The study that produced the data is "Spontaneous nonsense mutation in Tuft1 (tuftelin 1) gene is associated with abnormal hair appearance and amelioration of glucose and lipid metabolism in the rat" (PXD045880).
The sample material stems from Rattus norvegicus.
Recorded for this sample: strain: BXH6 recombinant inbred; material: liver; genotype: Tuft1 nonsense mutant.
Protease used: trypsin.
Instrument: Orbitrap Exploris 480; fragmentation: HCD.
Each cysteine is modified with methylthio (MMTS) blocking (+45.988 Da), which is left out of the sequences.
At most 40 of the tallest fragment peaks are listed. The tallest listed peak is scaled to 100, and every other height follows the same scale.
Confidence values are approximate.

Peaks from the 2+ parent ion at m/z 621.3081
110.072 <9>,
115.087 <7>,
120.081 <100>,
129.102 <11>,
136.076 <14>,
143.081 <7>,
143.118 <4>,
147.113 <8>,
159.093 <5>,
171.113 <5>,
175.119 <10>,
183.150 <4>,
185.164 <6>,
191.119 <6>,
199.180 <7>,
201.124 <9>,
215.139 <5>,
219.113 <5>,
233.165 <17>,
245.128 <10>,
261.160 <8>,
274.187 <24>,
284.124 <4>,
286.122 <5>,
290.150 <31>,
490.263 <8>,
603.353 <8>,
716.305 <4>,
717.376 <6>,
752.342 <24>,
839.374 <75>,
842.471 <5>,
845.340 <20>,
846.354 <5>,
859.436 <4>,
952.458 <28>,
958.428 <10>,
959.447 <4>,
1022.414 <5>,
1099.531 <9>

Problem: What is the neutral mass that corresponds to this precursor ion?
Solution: The calculation (m/z − 1.00728) × 2 returns 1240.602 Da.

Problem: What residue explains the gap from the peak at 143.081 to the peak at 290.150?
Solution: Subtraction gives 147.069, which matches the residue mass of phenylalanine (F) (147.068).

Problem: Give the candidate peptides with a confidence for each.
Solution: AAFLSCLTDVR
Confidence in the match: secure, 99%

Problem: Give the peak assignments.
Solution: y_1 at 175.119, y_2 at 274.187, y_7 at 839.374, y_8 at 952.458, y_9 at 1099.531, b_2 at 143.081, b_3 at 290.150, b_5 at 490.263, b_7 at 752.342, a_2 at 115.087, internal AF-CO at 191.119, internal LS at 201.124, internal LT at 215.139, internal AF at 219.113, internal FL-CO at 233.165, internal FL at 261.160, imm. F at 120.081

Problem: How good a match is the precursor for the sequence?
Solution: The computed m/z is 621.3045; the error is therefore +5.8 ppm.

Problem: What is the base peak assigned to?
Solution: m/z 120.081: imm. F, the immonium ion of phenylalanine.

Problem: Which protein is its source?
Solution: Vacuolar protein sorting-associated protein 51 homolog (Vps51, A6HZC7), residues 416 to 426.